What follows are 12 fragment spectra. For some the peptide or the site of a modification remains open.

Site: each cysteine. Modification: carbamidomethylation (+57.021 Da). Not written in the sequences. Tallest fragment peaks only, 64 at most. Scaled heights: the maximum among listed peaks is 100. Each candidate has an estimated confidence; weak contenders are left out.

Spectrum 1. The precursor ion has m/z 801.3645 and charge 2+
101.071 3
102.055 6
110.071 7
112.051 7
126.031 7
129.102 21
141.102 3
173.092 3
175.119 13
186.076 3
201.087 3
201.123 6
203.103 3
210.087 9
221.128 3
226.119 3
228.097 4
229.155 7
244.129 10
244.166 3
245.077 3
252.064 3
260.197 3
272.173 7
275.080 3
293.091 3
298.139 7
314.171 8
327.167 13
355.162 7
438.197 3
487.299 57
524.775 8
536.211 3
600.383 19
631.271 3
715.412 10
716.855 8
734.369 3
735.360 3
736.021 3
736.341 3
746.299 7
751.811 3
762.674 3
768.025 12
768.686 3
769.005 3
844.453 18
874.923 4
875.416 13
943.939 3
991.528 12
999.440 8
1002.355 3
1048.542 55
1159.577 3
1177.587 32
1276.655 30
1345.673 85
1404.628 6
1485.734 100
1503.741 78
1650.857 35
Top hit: ASS(+79.97)VEGFEDIPSKR
Chance of being right: 0.75
Other possibilities: AS(+79.97)SVEGFEDIPSKR (0.20)
Precursor neutral mass: 1600.714 Da
Marked peaks (top candidate):
101.071 3 [?]
102.055 6 [imm(E)]
110.071 7 [?]
112.051 7 [?]
126.031 7 [?]
129.102 21 [?]
141.102 3 [?]
173.092 3 [?]
175.119 13 [y(1)]
186.076 3 [?]
201.087 3 [?]
201.123 6 [?]
203.103 3 [?]
210.087 9 [?]
221.128 3 [?]
226.119 3 [?]
228.097 4 [b(3)-H3PO4]
229.155 7 [?]
244.129 10 [?]
244.166 3 [?]
245.077 3 [int(ED)]
252.064 3 [?]
260.197 3 [?]
272.173 7 [?]
275.080 3 [?]
293.091 3 [?]
298.139 7 [?]
314.171 8 [?]
327.167 13 [b(4)-H3PO4]
355.162 7 [?]
438.197 3 [?]
487.299 57 [y(4)]
524.775 8 [y(9)++]
536.211 3 [?]
600.383 19 [y(5)]
631.271 3 [?]
715.412 10 [y(6)]
716.855 8 [y(13)-H3PO4++]
734.369 3 [?]
735.360 3 [?]
736.021 3 [?]
736.341 3 [?]
746.299 7 [?]
751.811 3 [?]
762.674 3 [?]
768.025 12 [?]
768.686 3 [?]
769.005 3 [?]
844.453 18 [y(7)]
874.923 4 [?]
875.416 13 [?]
943.939 3 [?]
991.528 12 [y(8)]
999.440 8 [?]
1002.355 3 [b(9)]
1048.542 55 [y(9)]
1159.577 3 [y(10)-H2O]
1177.587 32 [y(10)]
1276.655 30 [y(11)]
1345.673 85 [y(12)-H3PO4]
1404.628 6 [?]
1485.734 100 [?]
1503.741 78 [?]
1650.857 35 [?]

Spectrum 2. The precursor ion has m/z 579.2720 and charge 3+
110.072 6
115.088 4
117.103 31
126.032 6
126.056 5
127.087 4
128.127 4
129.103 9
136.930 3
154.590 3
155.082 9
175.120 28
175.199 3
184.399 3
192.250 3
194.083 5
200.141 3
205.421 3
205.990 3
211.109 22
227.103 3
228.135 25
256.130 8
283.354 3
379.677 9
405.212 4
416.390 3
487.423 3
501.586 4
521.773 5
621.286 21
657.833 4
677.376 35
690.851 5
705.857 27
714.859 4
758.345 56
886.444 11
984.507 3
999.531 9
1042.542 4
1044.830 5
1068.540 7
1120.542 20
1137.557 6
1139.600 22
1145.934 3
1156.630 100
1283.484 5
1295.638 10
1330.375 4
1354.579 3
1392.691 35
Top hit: VQPGTSS(+79.97)LKHSETER
Chance of being right: 0.55
Other possibilities: VQPGT(+79.97)SSLKHSETER (0.25); VQPGTS(+79.97)SLKHSETER (0.20)
Precursor neutral mass: 1734.794 Da
Marked peaks (top candidate):
110.072 6 [imm(H)]
115.088 4 [?]
117.103 31 [?]
126.032 6 [?]
126.056 5 [?]
127.087 4 [?]
128.127 4 [?]
129.103 9 [?]
136.930 3 [?]
154.590 3 [?]
155.082 9 [?]
175.120 28 [y(1)]
175.199 3 [?]
184.399 3 [?]
192.250 3 [?]
194.083 5 [?]
200.141 3 [a(2)]
205.421 3 [?]
205.990 3 [?]
211.109 22 [b(2)-NH3]
227.103 3 [?]
228.135 25 [b(2)]
256.130 8 [int(PGT)]
283.354 3 [?]
379.677 9 [y(6)++]
405.212 4 [y(3)]
416.390 3 [?]
487.423 3 [?]
501.586 4 [?]
521.773 5 [?]
621.286 21 [y(5)]
657.833 4 [?]
677.376 35 [?]
690.851 5 [?]
705.857 27 [y(13)-H3PO4++]
714.859 4 [?]
758.345 56 [y(6)]
886.444 11 [y(7)]
984.507 3 [?]
999.531 9 [y(8)]
1042.542 4 [?]
1044.830 5 [?]
1068.540 7 [y(9)-H3PO4]
1120.542 20 [?]
1137.557 6 [?]
1139.600 22 [?]
1145.934 3 [?]
1156.630 100 [?]
1283.484 5 [?]
1295.638 10 [?]
1330.375 4 [?]
1354.579 3 [?]
1392.691 35 [?]

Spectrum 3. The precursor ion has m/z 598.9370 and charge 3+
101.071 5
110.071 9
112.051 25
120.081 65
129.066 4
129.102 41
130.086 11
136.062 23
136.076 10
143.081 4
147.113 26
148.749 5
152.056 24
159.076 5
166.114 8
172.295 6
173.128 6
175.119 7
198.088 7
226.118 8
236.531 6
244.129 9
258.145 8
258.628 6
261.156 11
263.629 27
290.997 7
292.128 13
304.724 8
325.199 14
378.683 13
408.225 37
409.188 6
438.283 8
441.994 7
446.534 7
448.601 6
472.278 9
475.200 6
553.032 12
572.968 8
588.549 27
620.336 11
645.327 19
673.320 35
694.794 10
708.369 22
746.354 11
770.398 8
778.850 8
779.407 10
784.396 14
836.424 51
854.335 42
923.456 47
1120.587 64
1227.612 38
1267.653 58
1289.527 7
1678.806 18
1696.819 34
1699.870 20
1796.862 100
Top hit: HRYS(+79.97)FTSGASNVFNK
Chance of being right: 0.99
Elemental formula: C76H112N23O26P; Monoisotopic mass: 1793.7886 Da; Backbone bonds with an ion: 7 of 14; Precursor neutral mass: 1793.789 Da
Marked peaks:
101.071 5 [?]
110.071 9 [imm(H)]
112.051 25 [?]
120.081 65 [imm(F)]
129.066 4 [?]
129.102 41 [y(1)-H2O]
130.086 11 [y(1)-NH3]
136.062 23 [?]
136.076 10 [imm(Y)]
143.081 4 [?]
147.113 26 [y(1)]
148.749 5 [?]
152.056 24 [?]
159.076 5 [?]
166.114 8 [?]
172.295 6 [?]
173.128 6 [?]
175.119 7 [?]
198.088 7 [?]
226.118 8 [?]
236.531 6 [?]
244.129 9 [y(2)-NH3]
258.145 8 [?]
258.628 6 [?]
261.156 11 [y(2)]
263.629 27 [b(4)-H3PO4++]
290.997 7 [?]
292.128 13 [?]
304.724 8 [?]
325.199 14 [?]
378.683 13 [?]
408.225 37 [y(3)]
409.188 6 [?]
438.283 8 [?]
441.994 7 [?]
446.534 7 [?]
448.601 6 [?]
472.278 9 [?]
475.200 6 [?]
553.032 12 [?]
572.968 8 [?]
588.549 27 [?]
620.336 11 [?]
645.327 19 [?]
673.320 35 [b(5)-H3PO4]
694.794 10 [?]
708.369 22 [y(6)]
746.354 11 [?]
770.398 8 [?]
778.850 8 [?]
779.407 10 [y(7)]
784.396 14 [?]
836.424 51 [y(8)]
854.335 42 [b(6)-H2O]
923.456 47 [y(9)]
1120.587 64 [?]
1227.612 38 [?]
1267.653 58 [?]
1289.527 7 [?]
1678.806 18 [?]
1696.819 34 [?]
1699.870 20 [?]
1796.862 100 [?]

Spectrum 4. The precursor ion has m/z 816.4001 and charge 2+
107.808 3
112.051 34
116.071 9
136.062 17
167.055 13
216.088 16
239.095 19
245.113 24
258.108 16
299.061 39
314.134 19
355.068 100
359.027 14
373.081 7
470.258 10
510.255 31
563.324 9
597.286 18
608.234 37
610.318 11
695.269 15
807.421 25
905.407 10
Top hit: VLQEVSAPLSPVS(+79.97)PE
Chance of being right: 0.90
Elemental formula: C69H115N16O27P; Monoisotopic mass: 1630.7855 Da; Backbone bonds with an ion: 5 of 14; Precursor neutral mass: 1630.786 Da
Marked peaks:
107.808 3 [?]
112.051 34 [?]
116.071 9 [?]
136.062 17 [?]
167.055 13 [?]
216.088 16 [?]
239.095 19 [?]
245.113 24 [y(2)]
258.108 16 [?]
299.061 39 [?]
314.134 19 [y(3)-H3PO4]
355.068 100 [?]
359.027 14 [?]
373.081 7 [?]
470.258 10 [b(4)]
510.255 31 [y(5)-H3PO4]
563.324 9 [?]
597.286 18 [y(6)-H3PO4]
608.234 37 [y(5)]
610.318 11 [?]
695.269 15 [y(6)]
807.421 25 [b(8)-NH3]
905.407 10 [y(8)]

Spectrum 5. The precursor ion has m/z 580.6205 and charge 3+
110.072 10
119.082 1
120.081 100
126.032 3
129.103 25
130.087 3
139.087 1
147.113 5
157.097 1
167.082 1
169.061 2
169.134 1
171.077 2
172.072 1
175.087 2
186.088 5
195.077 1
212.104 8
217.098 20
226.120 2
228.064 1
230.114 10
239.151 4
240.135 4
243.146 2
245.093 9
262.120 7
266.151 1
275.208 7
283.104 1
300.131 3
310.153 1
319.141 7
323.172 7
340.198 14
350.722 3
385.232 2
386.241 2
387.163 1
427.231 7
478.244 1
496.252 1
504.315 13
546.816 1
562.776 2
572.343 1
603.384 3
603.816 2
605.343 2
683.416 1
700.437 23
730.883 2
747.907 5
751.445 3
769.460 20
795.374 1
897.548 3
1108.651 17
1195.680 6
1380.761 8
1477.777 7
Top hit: FNGQSPNKS(+79.97)PVTQKK
Chance of being right: 0.99
Elemental formula: C72H119N22O26P; Monoisotopic mass: 1738.8403 Da; Backbone bonds with an ion: 8 of 14; Precursor neutral mass: 1738.840 Da
Marked peaks:
110.072 10 [?]
119.082 1 [?]
120.081 100 [imm(F)]
126.032 3 [?]
129.103 25 [y(1)-H2O]
130.087 3 [y(1)-NH3]
139.087 1 [?]
147.113 5 [y(1)]
157.097 1 [?]
167.082 1 [?]
169.061 2 [?]
169.134 1 [?]
171.077 2 [?]
172.072 1 [int(NG)]
175.087 2 [?]
186.088 5 [int(GQ)]
195.077 1 [?]
212.104 8 [int(PN)]
217.098 20 [?]
226.120 2 [?]
228.064 1 [?]
230.114 10 [int(TQ)]
239.151 4 [?]
240.135 4 [?]
243.146 2 [int(NK)]
245.093 9 [b(2)-NH3]
262.120 7 [b(2)]
266.151 1 [?]
275.208 7 [y(2)]
283.104 1 [?]
300.131 3 [int(NGQ)]
310.153 1 [?]
319.141 7 [b(3)]
323.172 7 [?]
340.198 14 [int(PNK)]
350.722 3 [y(6)++]
385.232 2 [y(7)-H3PO4++]
386.241 2 [y(3)-NH3]
387.163 1 [int(NGQS)]
427.231 7 [int(SPNK)]
478.244 1 [?]
496.252 1 [?]
504.315 13 [y(4)]
546.816 1 [?]
562.776 2 [?]
572.343 1 [?]
603.384 3 [y(5)]
603.816 2 [y(10)++]
605.343 2 [?]
683.416 1 [y(6)-NH3]
700.437 23 [y(6)]
730.883 2 [?]
747.907 5 [y(14)-H3PO4++]
751.445 3 [?]
769.460 20 [y(7)-H3PO4]
795.374 1 [?]
897.548 3 [y(8)-H3PO4]
1108.651 17 [y(10)-H3PO4]
1195.680 6 [y(11)-H3PO4]
1380.761 8 [y(13)-H3PO4]
1477.777 7 [?]

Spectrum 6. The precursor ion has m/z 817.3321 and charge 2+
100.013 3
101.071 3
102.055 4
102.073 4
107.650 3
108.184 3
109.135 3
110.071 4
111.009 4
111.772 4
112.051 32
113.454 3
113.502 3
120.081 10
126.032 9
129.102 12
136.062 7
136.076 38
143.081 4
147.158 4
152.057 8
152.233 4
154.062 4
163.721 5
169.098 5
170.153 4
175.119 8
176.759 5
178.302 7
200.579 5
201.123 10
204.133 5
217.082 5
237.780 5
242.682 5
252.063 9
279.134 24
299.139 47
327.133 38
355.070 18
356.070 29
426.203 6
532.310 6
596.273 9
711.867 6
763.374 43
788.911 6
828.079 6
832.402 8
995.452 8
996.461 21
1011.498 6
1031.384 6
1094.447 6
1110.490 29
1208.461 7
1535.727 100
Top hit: YYVDYS(+79.97)PGASFER
Chance of being right: 0.98
Elemental formula: C72H97N16O26P; Monoisotopic mass: 1632.6498 Da; Backbone bonds with an ion: 4 of 12; Precursor neutral mass: 1632.650 Da
Marked peaks:
100.013 3 [?]
101.071 3 [?]
102.055 4 [imm(E)]
102.073 4 [?]
107.650 3 [?]
108.184 3 [?]
109.135 3 [?]
110.071 4 [?]
111.009 4 [?]
111.772 4 [?]
112.051 32 [?]
113.454 3 [?]
113.502 3 [?]
120.081 10 [imm(F)]
126.032 9 [?]
129.102 12 [?]
136.062 7 [?]
136.076 38 [imm(Y)]
143.081 4 [?]
147.158 4 [?]
152.057 8 [?]
152.233 4 [?]
154.062 4 [?]
163.721 5 [?]
169.098 5 [?]
170.153 4 [?]
175.119 8 [y(1)]
176.759 5 [?]
178.302 7 [?]
200.579 5 [?]
201.123 10 [?]
204.133 5 [?]
217.082 5 [?]
237.780 5 [?]
242.682 5 [?]
252.063 9 [?]
279.134 24 [?]
299.139 47 [a(2)]
327.133 38 [b(2)]
355.070 18 [?]
356.070 29 [?]
426.203 6 [b(3)]
532.310 6 [?]
596.273 9 [?]
711.867 6 [?]
763.374 43 [y(7)]
788.911 6 [?]
828.079 6 [?]
832.402 8 [?]
995.452 8 [y(9)-H3PO4]
996.461 21 [?]
1011.498 6 [?]
1031.384 6 [?]
1094.447 6 [?]
1110.490 29 [y(10)-H3PO4]
1208.461 7 [y(10)]
1535.727 100 [?]

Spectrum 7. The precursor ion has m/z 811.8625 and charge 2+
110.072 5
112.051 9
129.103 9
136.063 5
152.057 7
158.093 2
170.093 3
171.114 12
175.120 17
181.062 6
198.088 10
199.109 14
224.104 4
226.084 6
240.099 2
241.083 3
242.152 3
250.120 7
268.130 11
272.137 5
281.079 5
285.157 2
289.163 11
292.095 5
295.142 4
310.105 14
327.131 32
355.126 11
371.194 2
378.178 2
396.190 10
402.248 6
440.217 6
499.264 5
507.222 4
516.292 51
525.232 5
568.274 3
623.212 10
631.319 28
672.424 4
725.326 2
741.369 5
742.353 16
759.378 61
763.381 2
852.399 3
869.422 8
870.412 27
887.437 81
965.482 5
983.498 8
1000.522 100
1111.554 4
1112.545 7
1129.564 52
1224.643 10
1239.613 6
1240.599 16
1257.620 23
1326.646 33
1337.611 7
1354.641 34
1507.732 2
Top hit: TPS(+79.97)QELQQDNLNR
Chance of being right: 0.99
Elemental formula: C62H104N21O28P; Monoisotopic mass: 1621.7097 Da; Backbone bonds with an ion: 11 of 12; Precursor neutral mass: 1621.710 Da
Marked peaks:
110.072 5 [?]
112.051 9 [?]
129.103 9 [?]
136.063 5 [?]
152.057 7 [?]
158.093 2 [y(1)-NH3]
170.093 3 [?]
171.114 12 [a(2)]
175.120 17 [y(1)]
181.062 6 [?]
198.088 10 [?]
199.109 14 [b(2)]
224.104 4 [?]
226.084 6 [?]
240.099 2 [?]
241.083 3 [?]
242.152 3 [int(LQ)]
250.120 7 [?]
268.130 11 [b(3)-H3PO4]
272.137 5 [y(2)-NH3]
281.079 5 [?]
285.157 2 [?]
289.163 11 [y(2)]
292.095 5 [?]
295.142 4 [?]
310.105 14 [?]
327.131 32 [?]
355.126 11 [?]
371.194 2 [int(QEL)]
378.178 2 [?]
396.190 10 [b(4)-H3PO4]
402.248 6 [y(3)]
440.217 6 [?]
499.264 5 [y(4)-NH3]
507.222 4 [?]
516.292 51 [y(4)]
525.232 5 [b(5)-H3PO4]
568.274 3 [?]
623.212 10 [b(5)]
631.319 28 [y(5)]
672.424 4 [?]
725.326 2 [?]
741.369 5 [y(6)-H2O]
742.353 16 [y(6)-NH3]
759.378 61 [y(6)]
763.381 2 [?]
852.399 3 [?]
869.422 8 [y(7)-H2O]
870.412 27 [y(7)-NH3]
887.437 81 [y(7)]
965.482 5 [?]
983.498 8 [y(8)-NH3]
1000.522 100 [y(8)]
1111.554 4 [y(9)-H2O]
1112.545 7 [y(9)-NH3]
1129.564 52 [y(9)]
1224.643 10 [?]
1239.613 6 [y(10)-H2O]
1240.599 16 [y(10)-NH3]
1257.620 23 [y(10)]
1326.646 33 [y(11)-H3PO4]
1337.611 7 [?]
1354.641 34 [?]
1507.732 2 [?]

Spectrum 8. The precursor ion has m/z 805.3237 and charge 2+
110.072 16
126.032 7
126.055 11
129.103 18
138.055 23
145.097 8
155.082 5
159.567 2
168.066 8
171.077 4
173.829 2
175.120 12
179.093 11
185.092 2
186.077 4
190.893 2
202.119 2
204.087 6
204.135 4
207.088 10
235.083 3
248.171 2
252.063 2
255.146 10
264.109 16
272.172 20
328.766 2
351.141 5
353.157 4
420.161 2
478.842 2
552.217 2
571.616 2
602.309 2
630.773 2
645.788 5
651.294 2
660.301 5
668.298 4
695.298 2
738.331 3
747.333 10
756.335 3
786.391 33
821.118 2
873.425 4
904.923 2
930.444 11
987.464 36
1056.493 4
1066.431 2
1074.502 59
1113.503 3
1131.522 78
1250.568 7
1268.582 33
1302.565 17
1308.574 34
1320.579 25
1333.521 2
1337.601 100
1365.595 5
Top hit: S(+79.97)SSHGSGGSPSCGIPR
Chance of being right: 0.70
Other possibilities: SSS(+79.97)HGSGGSPSCGIPR (0.15); SS(+79.97)SHGSGGSPSCGIPR (0.10)
Precursor neutral mass: 1608.633 Da
Marked peaks (top candidate):
110.072 16 [imm(H)]
126.032 7 [?]
126.055 11 [?]
129.103 18 [?]
138.055 23 [?]
145.097 8 [?]
155.082 5 [?]
159.567 2 [?]
168.066 8 [?]
171.077 4 [?]
173.829 2 [?]
175.120 12 [y(1)]
179.093 11 [?]
185.092 2 [int(SP)]
186.077 4 [?]
190.893 2 [?]
202.119 2 [?]
204.087 6 [?]
204.135 4 [?]
207.088 10 [?]
235.083 3 [?]
248.171 2 [?]
252.063 2 [?]
255.146 10 [y(2)-NH3]
264.109 16 [?]
272.172 20 [y(2)]
328.766 2 [?]
351.141 5 [?]
353.157 4 [?]
420.161 2 [?]
478.842 2 [?]
552.217 2 [?]
571.616 2 [?]
602.309 2 [y(5)]
630.773 2 [?]
645.788 5 [?]
651.294 2 [?]
660.301 5 [?]
668.298 4 [?]
695.298 2 [?]
738.331 3 [?]
747.333 10 [?]
756.335 3 [parent-H3PO4++]
786.391 33 [y(7)]
821.118 2 [?]
873.425 4 [y(8)]
904.923 2 [?]
930.444 11 [y(9)]
987.464 36 [y(10)]
1056.493 4 [y(11)-H2O]
1066.431 2 [?]
1074.502 59 [y(11)]
1113.503 3 [y(12)-H2O]
1131.522 78 [y(12)]
1250.568 7 [y(13)-H2O]
1268.582 33 [y(13)]
1302.565 17 [?]
1308.574 34 [?]
1320.579 25 [?]
1333.521 2 [?]
1337.601 100 [y(14)-H2O]
1365.595 5 [?]

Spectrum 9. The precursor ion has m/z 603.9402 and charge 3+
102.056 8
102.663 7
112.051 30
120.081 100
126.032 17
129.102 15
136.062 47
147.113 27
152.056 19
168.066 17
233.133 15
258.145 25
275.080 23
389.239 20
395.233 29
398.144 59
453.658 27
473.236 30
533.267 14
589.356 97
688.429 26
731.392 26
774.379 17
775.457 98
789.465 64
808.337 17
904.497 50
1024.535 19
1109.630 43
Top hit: FNDHS(+79.97)PQESVSLIEK
Chance of being right: 0.90
Elemental formula: C75H117N20O30P; Monoisotopic mass: 1808.7982 Da; Backbone bonds with an ion: 6 of 14; Precursor neutral mass: 1808.799 Da
Marked peaks:
102.056 8 [imm(E)]
102.663 7 [?]
112.051 30 [?]
120.081 100 [imm(F)]
126.032 17 [?]
129.102 15 [y(1)-H2O]
136.062 47 [?]
147.113 27 [y(1)]
152.056 19 [?]
168.066 17 [?]
233.133 15 [?]
258.145 25 [y(2)-H2O]
275.080 23 [?]
389.239 20 [y(3)]
395.233 29 [?]
398.144 59 [?]
453.658 27 [b(7)++]
473.236 30 [?]
533.267 14 [?]
589.356 97 [y(5)]
688.429 26 [y(6)]
731.392 26 [?]
774.379 17 [?]
775.457 98 [y(7)]
789.465 64 [?]
808.337 17 [b(7)-H3PO4]
904.497 50 [y(8)]
1024.535 19 [?]
1109.630 43 [?]

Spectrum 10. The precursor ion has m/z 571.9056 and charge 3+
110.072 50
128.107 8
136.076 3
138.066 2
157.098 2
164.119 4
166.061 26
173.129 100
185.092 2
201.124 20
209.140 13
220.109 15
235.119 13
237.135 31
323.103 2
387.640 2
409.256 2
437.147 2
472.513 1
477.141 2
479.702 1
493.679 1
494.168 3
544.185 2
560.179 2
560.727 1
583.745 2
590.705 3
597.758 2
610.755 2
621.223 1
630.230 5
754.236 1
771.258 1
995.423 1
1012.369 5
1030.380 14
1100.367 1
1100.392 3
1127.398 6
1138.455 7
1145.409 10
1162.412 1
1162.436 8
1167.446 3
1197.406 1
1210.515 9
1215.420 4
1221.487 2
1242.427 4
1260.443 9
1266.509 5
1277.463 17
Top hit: TVSLDMSGVGM(+15.99)S(+79.97)FMR
Chance of being right: 0.30
Other possibilities: TVSLDMSGVGMS(+79.97)FM(+15.99)R (0.10); TVSLDM(+15.99)SGVGMS(+79.97)FMR (0.10); TVSLDMS(+79.97)GVGMSFM(+15.99)R (0.05)
Precursor neutral mass: 1712.695 Da
Marked peaks (top candidate):
110.072 50 [?]
128.107 8 [?]
136.076 3 [?]
138.066 2 [?]
157.098 2 [?]
164.119 4 [?]
166.061 26 [?]
173.129 100 [a(2)]
185.092 2 [?]
201.124 20 [b(2)]
209.140 13 [?]
220.109 15 [?]
235.119 13 [?]
237.135 31 [?]
323.103 2 [?]
387.640 2 [?]
409.256 2 [?]
437.147 2 [?]
472.513 1 [?]
477.141 2 [?]
479.702 1 [?]
493.679 1 [?]
494.168 3 [?]
544.185 2 [?]
560.179 2 [?]
560.727 1 [?]
583.745 2 [?]
590.705 3 [?]
597.758 2 [?]
610.755 2 [?]
621.223 1 [?]
630.230 5 [?]
754.236 1 [?]
771.258 1 [?]
995.423 1 [?]
1012.369 5 [?]
1030.380 14 [?]
1100.367 1 [?]
1100.392 3 [?]
1127.398 6 [?]
1138.455 7 [?]
1145.409 10 [?]
1162.412 1 [?]
1162.436 8 [?]
1167.446 3 [?]
1197.406 1 [?]
1210.515 9 [?]
1215.420 4 [?]
1221.487 2 [?]
1242.427 4 [?]
1260.443 9 [?]
1266.509 5 [?]
1277.463 17 [?]

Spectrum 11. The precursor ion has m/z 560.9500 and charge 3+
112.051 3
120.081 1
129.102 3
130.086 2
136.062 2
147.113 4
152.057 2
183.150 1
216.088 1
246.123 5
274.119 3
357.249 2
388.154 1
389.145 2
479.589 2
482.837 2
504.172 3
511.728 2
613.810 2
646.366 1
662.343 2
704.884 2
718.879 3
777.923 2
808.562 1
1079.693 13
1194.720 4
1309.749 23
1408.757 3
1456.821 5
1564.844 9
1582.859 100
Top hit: GS(+79.97)FDDDRPIKLPIK
Chance of being right: 0.99
Elemental formula: C72H118N19O25P; Monoisotopic mass: 1679.8284 Da; Backbone bonds with an ion: 8 of 13; Precursor neutral mass: 1679.828 Da
Marked peaks:
112.051 3 [?]
120.081 1 [imm(F)]
129.102 3 [y(1)-H2O]
130.086 2 [y(1)-NH3]
136.062 2 [?]
147.113 4 [y(1)]
152.057 2 [?]
183.150 1 [?]
216.088 1 [?]
246.123 5 [?]
274.119 3 [b(3)-H3PO4]
357.249 2 [y(3)]
388.154 1 [b(7)-H3PO4++]
389.145 2 [b(4)-H3PO4]
479.589 2 [?]
482.837 2 [y(8)++]
504.172 3 [b(5)-H3PO4]
511.728 2 [?]
613.810 2 [b(11)-H3PO4++]
646.366 1 [y(11)-H2O++]
662.343 2 [b(12)-H3PO4++]
704.884 2 [?]
718.879 3 [b(13)-H3PO4++]
777.923 2 [?]
808.562 1 [y(7)]
1079.693 13 [y(9)]
1194.720 4 [y(10)]
1309.749 23 [y(11)]
1408.757 3 [?]
1456.821 5 [y(12)]
1564.844 9 [?]
1582.859 100 [?]

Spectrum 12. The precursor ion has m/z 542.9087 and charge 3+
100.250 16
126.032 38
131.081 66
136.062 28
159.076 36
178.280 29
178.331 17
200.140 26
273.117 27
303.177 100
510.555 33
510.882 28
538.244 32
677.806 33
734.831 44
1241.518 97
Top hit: SANLTNESS(+79.97)PKDQR
Chance of being right: 0.65
Other possibilities: SANLTNES(+79.97)SPKDQR (0.20)
Precursor neutral mass: 1625.704 Da
Marked peaks (top candidate):
100.250 16 [?]
126.032 38 [?]
131.081 66 [a(2)]
136.062 28 [?]
159.076 36 [b(2)]
178.280 29 [?]
178.331 17 [?]
200.140 26 [?]
273.117 27 [b(3)]
303.177 100 [y(2)]
510.555 33 [?]
510.882 28 [?]
538.244 32 [?]
677.806 33 [y(11)++]
734.831 44 [y(12)++]
1241.518 97 [y(10)]

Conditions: Species sampled: Exaiptasia diaphana. Protein digestion was performed with trypsin. The peak lists were processed by MaxQuant, which moves fragments of known charge to their 1+ m/z.